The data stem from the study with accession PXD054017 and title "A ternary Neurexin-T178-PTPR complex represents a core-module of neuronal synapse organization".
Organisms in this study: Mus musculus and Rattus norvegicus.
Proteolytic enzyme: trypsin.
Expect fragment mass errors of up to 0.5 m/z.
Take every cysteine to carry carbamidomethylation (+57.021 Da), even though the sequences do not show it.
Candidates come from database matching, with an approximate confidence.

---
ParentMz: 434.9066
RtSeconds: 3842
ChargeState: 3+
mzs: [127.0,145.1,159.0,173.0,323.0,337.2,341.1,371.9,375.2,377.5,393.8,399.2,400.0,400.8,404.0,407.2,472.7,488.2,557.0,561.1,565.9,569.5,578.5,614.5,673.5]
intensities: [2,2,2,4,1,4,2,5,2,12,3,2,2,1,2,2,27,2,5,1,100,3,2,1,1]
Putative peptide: GDWSALGKLLDK
Conf.: almost certain, 99%
Other contenders: n/a
Mods: none
Elemental formula: C59H95N15O18
Calculated mass: 1301.6980 Da
Precursor error: +0.0 ppm
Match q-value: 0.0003
Measured neutral mass: 1301.698 Da
Fragment matches:
- 173.0: b2
- 337.2: y6++
- 341.1: b3-H2O
- 377.5: y10+++
- 393.8: y7++
- 472.7: y9++
- 488.2: y4
- 557.0: y10-H2O++
- 565.9: y10++